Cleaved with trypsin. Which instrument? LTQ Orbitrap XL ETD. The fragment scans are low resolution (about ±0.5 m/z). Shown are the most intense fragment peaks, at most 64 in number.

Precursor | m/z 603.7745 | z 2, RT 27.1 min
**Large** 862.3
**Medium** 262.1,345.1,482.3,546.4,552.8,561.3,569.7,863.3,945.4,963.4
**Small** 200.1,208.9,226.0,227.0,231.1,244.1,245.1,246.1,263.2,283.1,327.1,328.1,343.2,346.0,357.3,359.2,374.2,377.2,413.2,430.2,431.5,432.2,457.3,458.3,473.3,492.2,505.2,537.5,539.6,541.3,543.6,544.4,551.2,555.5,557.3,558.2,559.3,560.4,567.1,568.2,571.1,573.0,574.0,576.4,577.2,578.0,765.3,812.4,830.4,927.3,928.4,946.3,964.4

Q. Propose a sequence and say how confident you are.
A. DKTPC[Carbamidomethyl]LDDSR
Chance of being right: 0.99

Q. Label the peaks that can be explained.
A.
mz,ion
262.1,y2
377.2,y3
492.2,y4
765.3,y6
862.3,y7
963.4,y8
482.3,y8^2
546.4,y9^2
244.1,b2
345.1,b3
830.4,b7
945.4,b8
359.2,y3-H2O
374.2,y6-H2O^2
226.0,b2-H2O
327.1,b3-H2O
812.4,b7-H2O
927.3,b8-H2O
473.3,b8^2 or y8-H2O^2
863.3,y7 iso1
964.4,y8 iso1